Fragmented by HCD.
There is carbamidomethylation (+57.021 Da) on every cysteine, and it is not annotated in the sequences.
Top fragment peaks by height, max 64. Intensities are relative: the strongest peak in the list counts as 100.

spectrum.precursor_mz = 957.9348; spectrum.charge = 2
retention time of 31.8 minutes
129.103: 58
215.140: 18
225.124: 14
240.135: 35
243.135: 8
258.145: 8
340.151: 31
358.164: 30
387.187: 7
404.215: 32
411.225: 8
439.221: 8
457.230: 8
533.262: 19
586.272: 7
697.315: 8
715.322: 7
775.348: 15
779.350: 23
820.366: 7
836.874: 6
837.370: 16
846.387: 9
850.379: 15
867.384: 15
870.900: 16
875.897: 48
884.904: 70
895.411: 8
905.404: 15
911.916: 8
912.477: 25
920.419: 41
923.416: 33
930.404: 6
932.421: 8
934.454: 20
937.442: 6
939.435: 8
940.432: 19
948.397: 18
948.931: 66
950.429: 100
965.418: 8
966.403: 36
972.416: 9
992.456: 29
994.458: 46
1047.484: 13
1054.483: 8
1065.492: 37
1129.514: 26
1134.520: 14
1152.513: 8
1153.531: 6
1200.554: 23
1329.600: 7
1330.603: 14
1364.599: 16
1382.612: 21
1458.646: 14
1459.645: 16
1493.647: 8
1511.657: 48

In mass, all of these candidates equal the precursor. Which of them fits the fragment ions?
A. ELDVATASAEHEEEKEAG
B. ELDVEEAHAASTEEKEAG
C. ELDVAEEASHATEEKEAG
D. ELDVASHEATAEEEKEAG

Choose B, ELDVEEAHAASTEEKEAG. Number of matched b and y ions: 13 for A, 23 for B, 15 for C and 13 for D.

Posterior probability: 0.99
Peak annotations: 884.904 b16++; 948.931 p-H2O++; 1511.657 b14; 875.897 b16-H2O++; 994.458 b9; 920.419 b17++; 1065.492 b10; 240.135 int(EK-H2O); 923.416 b8; 404.215 y4; 340.151 b3-H2O; 358.164 b3; 992.456 y10; 1129.514 y11; 1200.554 y12; 779.350 y15++; 1382.612 b13; 533.262 y5; 215.140 a2; 1459.645 y14 iso1; 1364.599 b13-H2O; 850.379 y8; 905.404 b8-H2O; 225.124 b2-H2O; 1458.646 y14; 1134.520 b11-H2O; 1047.484 b10-H2O; 439.221 b4-H2O; 1493.647 b14-H2O; 697.315 b6-H2O; 911.916 b17-NH3++; 457.230 b4; 258.145 int(EK); 243.135 b2; 1152.513 b11; 387.187 y4-NH3; 715.322 b6; 1329.600 y13; 586.272 b5; 836.874 y16++